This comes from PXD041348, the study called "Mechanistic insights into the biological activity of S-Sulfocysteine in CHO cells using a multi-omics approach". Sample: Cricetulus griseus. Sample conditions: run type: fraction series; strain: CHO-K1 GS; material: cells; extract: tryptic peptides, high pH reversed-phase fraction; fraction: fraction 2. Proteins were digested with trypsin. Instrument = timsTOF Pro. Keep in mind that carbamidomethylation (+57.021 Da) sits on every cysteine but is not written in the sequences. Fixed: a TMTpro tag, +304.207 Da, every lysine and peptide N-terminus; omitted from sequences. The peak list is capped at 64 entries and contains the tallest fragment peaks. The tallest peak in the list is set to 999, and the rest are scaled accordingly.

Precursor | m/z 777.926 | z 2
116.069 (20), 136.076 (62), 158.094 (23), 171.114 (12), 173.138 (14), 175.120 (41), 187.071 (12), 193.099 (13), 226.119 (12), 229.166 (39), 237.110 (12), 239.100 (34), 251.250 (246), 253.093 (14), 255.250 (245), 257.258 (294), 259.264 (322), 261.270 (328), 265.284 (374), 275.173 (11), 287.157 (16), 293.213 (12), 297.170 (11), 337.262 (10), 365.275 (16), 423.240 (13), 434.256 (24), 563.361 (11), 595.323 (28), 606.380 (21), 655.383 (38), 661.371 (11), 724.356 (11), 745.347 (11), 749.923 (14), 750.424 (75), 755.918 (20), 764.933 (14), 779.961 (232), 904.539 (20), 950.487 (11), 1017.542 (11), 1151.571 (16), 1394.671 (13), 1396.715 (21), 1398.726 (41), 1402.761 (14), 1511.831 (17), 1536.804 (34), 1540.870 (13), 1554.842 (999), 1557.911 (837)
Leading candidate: VTTPQEGYISR
Est. probability: 90%
PTMs: only the fixed ones
Chemical formula: C62[13C]7H112N16[15N]2O22
Intensity explained: 25%
Backbone bonds with an ion: 6 of 10
Measured neutral mass: 1553.837 Da
Order not shown by the fragments: P4-Q5, Y8-S10
Matched peaks: p 1554.842, Y immonium 136.076, y1 175.120, y5 595.323, y1-NH3 158.094, b3 606.380, y10 1151.571, y6 724.356, b7 1017.542